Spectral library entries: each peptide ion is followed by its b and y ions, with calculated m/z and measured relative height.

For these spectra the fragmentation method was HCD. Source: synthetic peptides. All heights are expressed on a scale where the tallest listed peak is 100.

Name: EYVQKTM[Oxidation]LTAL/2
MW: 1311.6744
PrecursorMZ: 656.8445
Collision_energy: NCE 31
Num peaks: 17
132.102 54 y(1)
203.139 74 y(2)
293.113 100 b(2)
304.187 7 y(3)
392.182 16 b(3)
505.255 9 b(8)^2
520.240 7 b(4)
555.779 5 b(9)^2
648.335 7 b(5)
665.354 6 y(6)
749.383 8 b(6)
793.449 36 y(7)
896.418 10 b(7)
921.507 30 y(8)
1009.502 12 b(8)
1020.576 30 y(9)
1181.587 5 b(10)

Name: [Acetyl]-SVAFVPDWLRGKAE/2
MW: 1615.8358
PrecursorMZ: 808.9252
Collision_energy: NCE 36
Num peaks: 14
229.118 20 b(2)
300.155 100 b(3)
430.243 1 y(7)^2
447.224 23 b(4)
536.283 12 y(9)^2
560.315 2 y(5)
585.817 2 y(10)^2
673.399 2 y(6)
859.478 18 y(7)
974.505 3 y(8)
1071.558 70 y(9)
1170.627 11 y(10)
1317.695 8 y(11)
1388.732 3 y(12)

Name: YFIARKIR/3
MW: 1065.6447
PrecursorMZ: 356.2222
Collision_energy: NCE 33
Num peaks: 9
175.119 21 y(1)
286.703 3 y(4)^2
288.203 4 y(2)
311.139 1 b(2)
322.222 18 y(5)^2
378.764 74 y(6)^2
416.298 10 y(3)
452.298 100 y(7)^2
643.436 2 y(5)

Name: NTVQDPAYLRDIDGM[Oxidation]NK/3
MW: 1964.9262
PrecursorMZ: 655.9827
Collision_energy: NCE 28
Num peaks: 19
147.113 4 y(1)
216.098 34 b(2)
261.156 5 y(2)
315.166 9 b(3)
465.213 15 y(4)
539.271 2 y(9)^2
558.252 1 b(5)
580.240 3 y(5)
620.803 4 y(10)^2
693.324 2 y(6)
704.848 100 y(12)^2
762.362 34 y(13)^2
808.351 1 y(7)
826.391 53 y(14)^2
875.925 36 y(15)^2
910.418 1 b(16)^2
926.449 2 y(16)^2
1077.536 1 y(9)
1408.689 1 y(12)

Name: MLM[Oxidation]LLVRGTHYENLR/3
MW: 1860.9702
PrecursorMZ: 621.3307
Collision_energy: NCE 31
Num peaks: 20
175.119 9 y(1)
245.132 29 b(2)
392.167 21 b(3)
402.246 5 y(3)
416.209 10 y(6)^2
505.251 4 b(4)
516.291 1 b(9)^2
531.289 13 y(4)
573.294 12 y(9)^2
584.820 4 b(10)^2
622.828 32 y(10)^2
666.352 1 b(11)^2
679.370 54 y(11)^2
694.352 22 y(5)
735.912 100 y(12)^2
809.430 97 y(13)^2
831.411 6 y(6)
865.972 23 y(14)^2
989.480 4 y(8)
1031.574 4 b(9)

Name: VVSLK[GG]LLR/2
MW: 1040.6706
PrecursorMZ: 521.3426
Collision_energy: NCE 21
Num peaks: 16
175.119 13 y(1)
199.144 45 b(2)
286.176 7 b(3)
288.203 10 y(2)
378.758 2 y(5)^2
399.260 2 b(4)
401.287 8 y(3)
422.274 52 y(6)^2
471.808 12 y(7)^2
641.398 6 b(5)
643.425 15 y(4)
754.482 7 b(6)
756.509 8 y(5)
843.541 100 y(6)
867.566 11 b(7)
942.609 3 y(7)

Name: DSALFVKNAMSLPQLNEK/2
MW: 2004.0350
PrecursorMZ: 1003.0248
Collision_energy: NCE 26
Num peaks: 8
387.187 17 b(4)
390.198 17 y(3)
534.256 17 b(5)
728.394 100 y(6)
928.510 33 y(8)
1244.630 33 y(11)
1277.656 33 b(12)
1372.725 17 y(12)

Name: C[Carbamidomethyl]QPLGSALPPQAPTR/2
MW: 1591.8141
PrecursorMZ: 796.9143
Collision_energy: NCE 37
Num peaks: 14
175.119 5 y(1)
289.096 26 b(2)
373.219 7 y(3)
383.714 5 y(7)^2
386.149 5 b(3)
444.257 6 y(4)
669.368 8 y(6)
766.421 100 y(7)
879.505 16 y(8)
950.542 13 y(9)
1037.574 10 y(10)
1094.595 44 y(11)
1207.679 9 y(12)
1304.732 53 y(13)

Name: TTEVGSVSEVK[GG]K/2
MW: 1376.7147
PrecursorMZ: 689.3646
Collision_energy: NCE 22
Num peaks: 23
147.113 10 y(1)
203.103 14 b(2)
332.145 34 b(3)
389.251 9 y(2)
431.214 29 b(4)
474.261 1 y(8)^2
488.235 7 b(5)
488.319 6 y(3)
523.796 7 y(9)^2
575.267 7 b(6)
588.317 40 y(10)^2
617.362 8 y(4)
638.841 8 y(11)^2
674.336 9 b(7)
704.394 52 y(5)
761.368 3 b(8)
803.462 17 y(6)
890.494 23 y(7)
947.516 100 y(8)
989.479 3 b(10)
1046.584 38 y(9)
1175.627 18 y(10)
1231.616 13 b(11)